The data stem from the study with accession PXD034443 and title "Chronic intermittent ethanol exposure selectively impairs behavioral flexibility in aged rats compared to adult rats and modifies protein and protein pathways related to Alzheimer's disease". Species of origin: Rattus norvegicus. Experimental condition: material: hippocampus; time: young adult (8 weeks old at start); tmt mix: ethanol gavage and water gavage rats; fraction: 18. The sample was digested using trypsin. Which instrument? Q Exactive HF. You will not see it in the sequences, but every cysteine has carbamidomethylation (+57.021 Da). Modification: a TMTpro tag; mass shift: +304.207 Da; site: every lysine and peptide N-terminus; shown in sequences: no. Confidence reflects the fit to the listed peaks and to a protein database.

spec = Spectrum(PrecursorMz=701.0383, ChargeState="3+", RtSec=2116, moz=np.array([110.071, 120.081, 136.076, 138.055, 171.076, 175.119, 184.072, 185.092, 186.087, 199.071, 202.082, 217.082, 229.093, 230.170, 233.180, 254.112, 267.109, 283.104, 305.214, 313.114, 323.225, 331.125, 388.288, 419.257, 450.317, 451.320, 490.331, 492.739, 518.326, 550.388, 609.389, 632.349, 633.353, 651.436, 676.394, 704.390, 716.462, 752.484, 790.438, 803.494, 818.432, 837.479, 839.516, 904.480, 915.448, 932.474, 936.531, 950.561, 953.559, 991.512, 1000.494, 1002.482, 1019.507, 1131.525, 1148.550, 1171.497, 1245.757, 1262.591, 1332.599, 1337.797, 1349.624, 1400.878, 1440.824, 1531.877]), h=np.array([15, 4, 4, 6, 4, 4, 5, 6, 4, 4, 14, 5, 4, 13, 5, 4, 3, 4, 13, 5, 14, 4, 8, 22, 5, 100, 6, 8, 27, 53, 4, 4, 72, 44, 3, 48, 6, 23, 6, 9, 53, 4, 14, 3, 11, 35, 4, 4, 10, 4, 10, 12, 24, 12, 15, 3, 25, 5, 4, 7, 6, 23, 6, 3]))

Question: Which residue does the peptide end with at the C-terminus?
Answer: It is lysine (K).

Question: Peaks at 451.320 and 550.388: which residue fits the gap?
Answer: Difference 99.068, in line with valine (V) (residue mass 99.068).

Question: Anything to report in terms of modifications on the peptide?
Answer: No, nothing to report.

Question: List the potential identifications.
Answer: NVDANNSENSTTVK 99%

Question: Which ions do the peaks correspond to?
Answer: 184.072 = internal-NS-H2O, 186.087 = internal-AN, 199.071 = internal-SE-H2O, 202.082 = internal-NS, 217.082 = internal-SE, 229.093 = internal-NN, 305.214 = cleaved tag, 313.114 = internal-NSE-H2O, 331.125 = internal-NSE, 419.257 = b1, 451.320 = y1, 490.331 = a2, 518.326 = b2, 550.388 = y2, 633.353 = b3, 651.436 = y3, 676.394 = a4, 704.390 = b4, 752.484 = y4, 790.438 = a5, 818.432 = b5, 839.516 = y5, 904.480 = a6, 915.448 = b6-NH3, 932.474 = b6, 936.531 = y6-NH3, 953.559 = y6, 991.512 = a7, 1002.482 = b7-NH3, 1019.507 = b7, 1131.525 = b8-NH3, 1148.550 = b8, 1262.591 = b9, 1332.599 = b10-NH3, 1349.624 = b10

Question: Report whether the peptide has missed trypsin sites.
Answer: The peptide contains none.

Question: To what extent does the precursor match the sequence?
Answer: The calculated value is m/z 701.0388, and the resulting error is -0.6 ppm.